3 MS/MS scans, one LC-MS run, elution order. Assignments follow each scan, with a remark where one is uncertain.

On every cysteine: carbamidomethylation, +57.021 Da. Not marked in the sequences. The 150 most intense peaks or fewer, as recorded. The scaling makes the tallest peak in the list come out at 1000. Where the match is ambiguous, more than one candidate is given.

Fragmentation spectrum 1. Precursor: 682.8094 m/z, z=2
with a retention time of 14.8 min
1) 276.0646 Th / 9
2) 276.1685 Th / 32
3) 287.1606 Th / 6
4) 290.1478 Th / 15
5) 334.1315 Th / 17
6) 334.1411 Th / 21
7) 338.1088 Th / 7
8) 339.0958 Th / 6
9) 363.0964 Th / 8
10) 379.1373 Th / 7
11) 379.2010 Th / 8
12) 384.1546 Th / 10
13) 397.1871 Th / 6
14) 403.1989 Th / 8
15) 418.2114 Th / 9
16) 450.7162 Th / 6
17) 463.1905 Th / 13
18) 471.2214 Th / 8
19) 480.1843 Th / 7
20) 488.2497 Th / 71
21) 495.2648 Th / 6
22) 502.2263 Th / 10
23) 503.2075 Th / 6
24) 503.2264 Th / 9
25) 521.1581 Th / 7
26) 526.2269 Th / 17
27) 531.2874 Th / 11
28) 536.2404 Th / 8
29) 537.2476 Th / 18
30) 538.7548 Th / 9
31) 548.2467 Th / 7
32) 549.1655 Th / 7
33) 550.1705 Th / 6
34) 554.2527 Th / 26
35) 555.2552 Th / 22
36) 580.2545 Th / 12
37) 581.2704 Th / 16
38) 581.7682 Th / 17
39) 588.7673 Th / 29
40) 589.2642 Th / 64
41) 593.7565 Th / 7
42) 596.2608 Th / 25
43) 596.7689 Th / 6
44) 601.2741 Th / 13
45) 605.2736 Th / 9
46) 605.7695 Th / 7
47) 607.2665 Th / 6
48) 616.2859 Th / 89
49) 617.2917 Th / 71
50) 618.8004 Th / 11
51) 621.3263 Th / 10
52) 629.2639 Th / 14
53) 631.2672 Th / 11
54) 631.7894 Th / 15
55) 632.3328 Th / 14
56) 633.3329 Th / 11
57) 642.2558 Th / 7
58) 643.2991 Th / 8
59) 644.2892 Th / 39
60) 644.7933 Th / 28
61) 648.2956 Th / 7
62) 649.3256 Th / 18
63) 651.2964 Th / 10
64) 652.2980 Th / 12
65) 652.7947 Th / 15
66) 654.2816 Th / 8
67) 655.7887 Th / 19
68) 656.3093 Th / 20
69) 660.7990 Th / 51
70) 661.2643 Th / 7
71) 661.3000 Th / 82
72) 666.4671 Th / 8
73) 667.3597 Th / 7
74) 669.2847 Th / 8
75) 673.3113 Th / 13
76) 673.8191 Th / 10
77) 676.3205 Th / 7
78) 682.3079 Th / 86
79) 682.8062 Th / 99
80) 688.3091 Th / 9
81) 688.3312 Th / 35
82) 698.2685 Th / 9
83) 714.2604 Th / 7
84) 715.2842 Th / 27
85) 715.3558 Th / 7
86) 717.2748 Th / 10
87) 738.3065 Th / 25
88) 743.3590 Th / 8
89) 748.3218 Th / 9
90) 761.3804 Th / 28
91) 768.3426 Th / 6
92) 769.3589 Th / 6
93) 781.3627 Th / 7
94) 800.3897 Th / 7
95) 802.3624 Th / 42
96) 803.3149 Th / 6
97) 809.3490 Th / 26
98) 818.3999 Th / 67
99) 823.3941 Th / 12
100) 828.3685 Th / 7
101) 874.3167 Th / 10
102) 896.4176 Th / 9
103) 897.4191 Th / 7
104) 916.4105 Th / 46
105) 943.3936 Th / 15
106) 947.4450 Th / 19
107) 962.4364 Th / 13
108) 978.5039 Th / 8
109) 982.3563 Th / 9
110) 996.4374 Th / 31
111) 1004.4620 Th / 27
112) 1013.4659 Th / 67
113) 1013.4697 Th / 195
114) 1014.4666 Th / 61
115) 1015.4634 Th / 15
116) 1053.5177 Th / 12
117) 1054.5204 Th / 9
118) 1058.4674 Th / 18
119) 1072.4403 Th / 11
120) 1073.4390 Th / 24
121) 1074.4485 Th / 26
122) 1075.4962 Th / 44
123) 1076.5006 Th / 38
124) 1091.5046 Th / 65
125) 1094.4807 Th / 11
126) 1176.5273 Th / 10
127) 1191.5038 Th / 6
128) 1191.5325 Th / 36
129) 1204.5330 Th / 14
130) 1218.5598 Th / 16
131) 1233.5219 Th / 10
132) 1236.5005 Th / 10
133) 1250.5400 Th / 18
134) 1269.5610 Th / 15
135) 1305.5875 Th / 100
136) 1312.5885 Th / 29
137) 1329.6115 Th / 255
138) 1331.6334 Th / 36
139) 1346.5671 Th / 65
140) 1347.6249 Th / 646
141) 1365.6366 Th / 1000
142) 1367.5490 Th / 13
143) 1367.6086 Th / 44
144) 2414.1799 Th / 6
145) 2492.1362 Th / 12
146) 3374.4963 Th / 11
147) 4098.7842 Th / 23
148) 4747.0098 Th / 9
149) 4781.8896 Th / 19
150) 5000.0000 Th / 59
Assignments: 276.1685 -> y(2) +TR | 488.2497 -> y(4) +PD | 688.3312 -> y(6) +AE | 802.3624 -> y(7) +N | 916.4105 -> y(8) +N | 1013.4659 -> y(9) +P | 1176.5273 -> y(10) +Y | 588.7673 -> y(10)^2+ | 748.3218 -> b(7) | 471.2214 -> y(4)-NH3 | 996.4374 -> y(9)-NH3 | 580.2545 -> y(10)-NH3^2+ | 334.1411 -> b(3)-H2O | 1072.4403 -> b(10)-NH3 | 682.8062 -> p^2+ | 1014.4666 -> y(9) 13C | 1015.4634 -> y(9) 13C2
Best candidate: STYPNNAEPDTR
ID confidence: 0.90
Calculated monoisotopic mass: 1363.6004 Da
Error: +2.8 ppm
Cleavages seen: 8 of 11
Observed mass: 1363.604 Da
Order not fixed by the main ion series: S1-T2, P9-D10, T11-R12

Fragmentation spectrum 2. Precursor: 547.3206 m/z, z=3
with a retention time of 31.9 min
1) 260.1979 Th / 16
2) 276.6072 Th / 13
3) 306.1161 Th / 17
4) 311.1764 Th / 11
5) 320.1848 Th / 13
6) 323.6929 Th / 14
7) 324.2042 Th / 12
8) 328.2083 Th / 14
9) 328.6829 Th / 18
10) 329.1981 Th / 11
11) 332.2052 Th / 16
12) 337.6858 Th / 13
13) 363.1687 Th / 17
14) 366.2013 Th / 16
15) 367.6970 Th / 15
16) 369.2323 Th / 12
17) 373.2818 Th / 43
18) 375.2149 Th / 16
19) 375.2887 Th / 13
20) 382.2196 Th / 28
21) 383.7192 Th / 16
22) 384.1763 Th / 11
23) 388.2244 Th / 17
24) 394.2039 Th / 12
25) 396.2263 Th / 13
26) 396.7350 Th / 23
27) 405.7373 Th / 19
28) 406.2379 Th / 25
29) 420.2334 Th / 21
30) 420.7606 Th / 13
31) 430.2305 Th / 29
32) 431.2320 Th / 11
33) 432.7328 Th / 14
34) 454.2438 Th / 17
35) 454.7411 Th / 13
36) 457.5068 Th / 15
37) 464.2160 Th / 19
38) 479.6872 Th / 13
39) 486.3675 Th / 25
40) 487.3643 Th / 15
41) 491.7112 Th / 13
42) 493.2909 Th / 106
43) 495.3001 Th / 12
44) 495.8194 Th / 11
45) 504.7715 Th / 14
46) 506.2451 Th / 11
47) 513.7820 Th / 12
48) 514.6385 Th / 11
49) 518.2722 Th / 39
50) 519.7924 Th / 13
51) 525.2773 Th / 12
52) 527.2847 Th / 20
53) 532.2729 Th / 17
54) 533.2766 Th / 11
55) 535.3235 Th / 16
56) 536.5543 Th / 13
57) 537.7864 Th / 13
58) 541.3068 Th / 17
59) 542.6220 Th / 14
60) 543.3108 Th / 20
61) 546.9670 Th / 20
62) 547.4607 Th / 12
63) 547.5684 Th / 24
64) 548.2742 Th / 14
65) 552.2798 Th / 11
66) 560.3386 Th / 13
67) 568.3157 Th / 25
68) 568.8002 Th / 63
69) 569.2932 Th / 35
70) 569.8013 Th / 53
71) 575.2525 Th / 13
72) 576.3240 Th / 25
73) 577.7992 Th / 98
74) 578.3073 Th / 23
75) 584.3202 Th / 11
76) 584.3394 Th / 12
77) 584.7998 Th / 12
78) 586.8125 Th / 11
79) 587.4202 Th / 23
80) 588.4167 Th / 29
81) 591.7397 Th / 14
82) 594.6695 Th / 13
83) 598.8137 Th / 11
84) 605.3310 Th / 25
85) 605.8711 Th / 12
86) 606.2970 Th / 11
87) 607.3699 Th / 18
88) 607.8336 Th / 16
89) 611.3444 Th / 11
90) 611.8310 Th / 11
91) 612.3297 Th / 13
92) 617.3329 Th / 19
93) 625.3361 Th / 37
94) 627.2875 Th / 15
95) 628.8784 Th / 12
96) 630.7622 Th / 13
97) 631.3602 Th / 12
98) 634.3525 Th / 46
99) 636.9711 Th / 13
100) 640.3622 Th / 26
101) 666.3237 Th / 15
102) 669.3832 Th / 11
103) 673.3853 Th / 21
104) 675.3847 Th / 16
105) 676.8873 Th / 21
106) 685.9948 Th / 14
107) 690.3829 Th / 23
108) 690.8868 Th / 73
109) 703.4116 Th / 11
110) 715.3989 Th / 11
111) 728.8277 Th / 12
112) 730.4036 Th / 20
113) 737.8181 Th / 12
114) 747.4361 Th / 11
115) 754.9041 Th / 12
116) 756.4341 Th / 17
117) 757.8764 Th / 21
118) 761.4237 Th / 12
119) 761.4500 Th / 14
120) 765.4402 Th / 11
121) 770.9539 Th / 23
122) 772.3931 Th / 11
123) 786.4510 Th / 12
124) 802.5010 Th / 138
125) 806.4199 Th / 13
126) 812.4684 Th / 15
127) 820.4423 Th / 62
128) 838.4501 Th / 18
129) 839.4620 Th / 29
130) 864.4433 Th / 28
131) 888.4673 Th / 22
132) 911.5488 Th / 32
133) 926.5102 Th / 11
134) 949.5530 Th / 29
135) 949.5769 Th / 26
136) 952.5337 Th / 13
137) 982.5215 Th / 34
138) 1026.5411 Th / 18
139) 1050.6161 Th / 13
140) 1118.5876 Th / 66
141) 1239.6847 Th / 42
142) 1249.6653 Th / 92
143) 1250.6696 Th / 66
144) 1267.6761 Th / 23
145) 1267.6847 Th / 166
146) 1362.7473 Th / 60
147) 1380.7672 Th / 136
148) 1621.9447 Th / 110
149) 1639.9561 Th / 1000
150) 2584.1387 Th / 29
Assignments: 260.1979 -> y(2) +LK | 373.2818 -> y(3) +L | 486.3675 -> y(4) +I | 587.4202 -> y(5) +T | 802.5010 -> y(7) +SQ | 949.5769 -> y(8) +F | 1050.6161 -> y(9) +T | 493.2909 -> b(4) | 838.4501 -> b(7) +PTF | 527.2847 -> b(9)^2+ +SQ | 577.7992 -> b(10)^2+ +T | 1267.6761 -> b(11) +I | 634.3525 -> b(11)^2+ | 1380.7672 -> b(12) +L | 690.8868 -> b(12)^2+ | 747.4361 -> b(13)^2+ +L | 673.3853 -> b(6)-H2O | 337.6858 -> b(6)-NH3^2+ | 820.4423 -> b(7)-H2O | 454.2438 -> b(8)-H2O^2+ | 518.2722 -> b(9)-H2O^2+ | 568.8002 -> b(10)-H2O^2+ | 569.2932 -> b(10)-NH3^2+ | 1249.6653 -> b(11)-H2O | 625.3361 -> b(11)-H2O^2+ | 1362.7473 -> b(12)-H2O | 1239.6847 -> a(11) | 1639.9561 -> p | 363.1687 -> int. FSQ | 430.2305 -> int. SQTI | 464.2160 -> int. TFSQ | 431.2320 -> int. SQTI 13C | 454.7411 -> b(8)-H2O^2+ 13C | 1250.6696 -> b(11)-H2O 13C
Best candidate: LHNKPTFSQTILLK
ID confidence: 0.60
Next best: LHNKPTFSQTLLLK (0.30)
These differ only by I and L, which have the same mass.
Observed mass: 1638.940 Da

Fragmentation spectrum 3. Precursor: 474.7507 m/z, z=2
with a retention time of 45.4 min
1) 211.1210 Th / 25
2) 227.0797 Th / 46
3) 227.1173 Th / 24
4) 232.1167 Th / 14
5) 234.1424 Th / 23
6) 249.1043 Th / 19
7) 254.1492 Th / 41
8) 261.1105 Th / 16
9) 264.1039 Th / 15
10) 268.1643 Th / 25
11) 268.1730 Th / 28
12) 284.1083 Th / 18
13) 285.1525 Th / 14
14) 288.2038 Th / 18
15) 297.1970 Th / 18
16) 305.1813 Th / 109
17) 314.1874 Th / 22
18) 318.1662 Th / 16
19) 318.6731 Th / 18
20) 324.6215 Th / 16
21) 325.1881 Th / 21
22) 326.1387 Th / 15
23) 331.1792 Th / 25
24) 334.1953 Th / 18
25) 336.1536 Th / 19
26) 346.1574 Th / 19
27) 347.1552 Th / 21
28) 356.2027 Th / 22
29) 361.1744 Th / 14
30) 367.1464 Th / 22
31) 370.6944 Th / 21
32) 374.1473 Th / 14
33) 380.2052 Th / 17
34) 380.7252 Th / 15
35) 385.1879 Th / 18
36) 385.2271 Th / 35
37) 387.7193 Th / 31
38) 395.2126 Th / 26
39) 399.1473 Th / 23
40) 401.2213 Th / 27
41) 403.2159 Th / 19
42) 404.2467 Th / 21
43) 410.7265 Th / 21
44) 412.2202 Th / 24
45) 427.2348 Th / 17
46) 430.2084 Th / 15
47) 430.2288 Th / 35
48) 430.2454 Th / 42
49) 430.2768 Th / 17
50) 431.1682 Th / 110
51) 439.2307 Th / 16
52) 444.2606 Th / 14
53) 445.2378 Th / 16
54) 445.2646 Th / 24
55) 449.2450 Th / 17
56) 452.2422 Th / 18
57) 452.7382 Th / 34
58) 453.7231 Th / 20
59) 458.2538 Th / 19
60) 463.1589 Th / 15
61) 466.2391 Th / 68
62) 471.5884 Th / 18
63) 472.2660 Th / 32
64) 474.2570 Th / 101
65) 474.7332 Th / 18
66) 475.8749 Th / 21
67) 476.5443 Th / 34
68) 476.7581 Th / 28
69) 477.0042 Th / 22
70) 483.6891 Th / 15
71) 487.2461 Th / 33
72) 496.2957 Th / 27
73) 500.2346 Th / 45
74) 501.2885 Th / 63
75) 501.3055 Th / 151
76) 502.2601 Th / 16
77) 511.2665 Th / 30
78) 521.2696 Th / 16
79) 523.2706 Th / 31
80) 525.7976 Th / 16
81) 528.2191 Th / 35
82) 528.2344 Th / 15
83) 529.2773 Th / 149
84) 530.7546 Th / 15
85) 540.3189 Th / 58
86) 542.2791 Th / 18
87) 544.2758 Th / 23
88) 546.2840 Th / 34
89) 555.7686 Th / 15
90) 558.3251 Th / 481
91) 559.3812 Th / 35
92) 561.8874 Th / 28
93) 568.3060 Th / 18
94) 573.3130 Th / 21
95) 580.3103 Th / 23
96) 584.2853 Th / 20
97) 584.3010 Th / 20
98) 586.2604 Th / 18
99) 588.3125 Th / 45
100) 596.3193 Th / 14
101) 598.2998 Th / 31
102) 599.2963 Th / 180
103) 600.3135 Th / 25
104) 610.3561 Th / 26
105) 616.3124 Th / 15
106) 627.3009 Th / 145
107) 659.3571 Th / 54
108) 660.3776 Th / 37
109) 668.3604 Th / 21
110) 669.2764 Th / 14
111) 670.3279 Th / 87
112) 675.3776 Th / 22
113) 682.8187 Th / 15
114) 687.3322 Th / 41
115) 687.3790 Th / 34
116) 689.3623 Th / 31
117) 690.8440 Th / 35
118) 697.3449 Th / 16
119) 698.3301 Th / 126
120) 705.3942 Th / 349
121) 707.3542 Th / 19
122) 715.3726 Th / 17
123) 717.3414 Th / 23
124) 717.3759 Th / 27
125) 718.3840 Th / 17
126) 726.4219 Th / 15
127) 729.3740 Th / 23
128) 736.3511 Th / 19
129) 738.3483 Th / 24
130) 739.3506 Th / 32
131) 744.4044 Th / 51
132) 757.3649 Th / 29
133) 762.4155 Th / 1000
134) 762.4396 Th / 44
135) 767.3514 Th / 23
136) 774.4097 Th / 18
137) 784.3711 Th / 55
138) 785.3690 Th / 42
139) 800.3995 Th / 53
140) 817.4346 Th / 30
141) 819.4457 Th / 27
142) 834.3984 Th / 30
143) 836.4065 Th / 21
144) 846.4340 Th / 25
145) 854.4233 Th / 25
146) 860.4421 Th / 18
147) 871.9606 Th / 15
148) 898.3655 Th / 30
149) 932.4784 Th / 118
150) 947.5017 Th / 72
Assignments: 234.1424 -> y(2) +SK | 305.1813 -> y(3) +A | 404.2467 -> y(4) +V | 501.3055 -> y(5) +P | 558.3251 -> y(6) +G | 705.3942 -> y(7) +F | 762.4155 -> y(8) +G | 540.3189 -> y(6)-H2O | 687.3790 -> y(7)-H2O | 744.4044 -> y(8)-H2O | 697.3449 -> b(7)-H2O | 784.3711 -> b(8)-H2O | 466.2391 -> p-NH3^2+ | 254.1492 -> int. GPV | 268.1643 -> int. PVA | 325.1881 -> int. GPVA | 401.2213 -> int. FGPV | 785.3690 -> b(8)-H2O 13C
Best candidate: WGFGPVASK
ID confidence: 0.99
Calculated monoisotopic mass: 947.4865 Da
Error: +0.4 ppm
Cleavages seen: 7 of 8
Observed mass: 947.487 Da
Order not fixed by the main ion series: S8-K9

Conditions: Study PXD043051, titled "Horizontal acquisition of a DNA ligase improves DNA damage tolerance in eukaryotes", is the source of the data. The sample was obtained from Adineta vaga. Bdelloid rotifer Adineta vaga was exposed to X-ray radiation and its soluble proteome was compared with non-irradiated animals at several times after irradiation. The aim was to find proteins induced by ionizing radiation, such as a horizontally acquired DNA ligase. Sample conditions: material: whole animal soluble protein extract. Proteolytic enzyme: trypsin. The experiment used timsTOF Pro as its mass spectrometer.